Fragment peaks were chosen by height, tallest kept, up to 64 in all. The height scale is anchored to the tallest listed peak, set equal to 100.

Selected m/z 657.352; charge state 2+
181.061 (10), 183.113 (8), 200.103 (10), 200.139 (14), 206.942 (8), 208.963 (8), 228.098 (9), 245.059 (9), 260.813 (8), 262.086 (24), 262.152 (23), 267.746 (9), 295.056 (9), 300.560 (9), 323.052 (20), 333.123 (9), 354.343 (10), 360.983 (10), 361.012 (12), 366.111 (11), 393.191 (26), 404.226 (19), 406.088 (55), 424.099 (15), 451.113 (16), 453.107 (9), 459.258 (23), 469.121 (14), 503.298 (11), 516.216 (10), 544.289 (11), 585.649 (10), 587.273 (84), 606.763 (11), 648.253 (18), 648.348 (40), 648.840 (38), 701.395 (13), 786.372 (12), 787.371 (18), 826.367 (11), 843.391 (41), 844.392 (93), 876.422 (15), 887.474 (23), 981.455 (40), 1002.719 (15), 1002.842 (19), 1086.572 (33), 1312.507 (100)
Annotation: y4 = 459.258, y6 +NK = 701.395, y7 +W = 887.474, y9 +AQ = 1086.572, a2 = 200.139, precursor-H2O²⁺ = 648.348, precursor-NH3²⁺ = 648.840
Candidate sequences:
1. QVAQWNKPSQK: 0.90
Monoisotopic mass: 1312.6888 Da
Residues whose order the peaks leave open: Q1-V2, A3-Q4, N6-K7, P8-K11

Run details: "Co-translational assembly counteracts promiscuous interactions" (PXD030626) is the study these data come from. In terms of species, the sample is from Saccharomyces cerevisiae. Sample details: material: affinity pull-down eluate. Protease used: trypsin. Analysis was carried out on Orbitrap Fusion Lumos. Note that fragments of known charge are reported as if singly charged.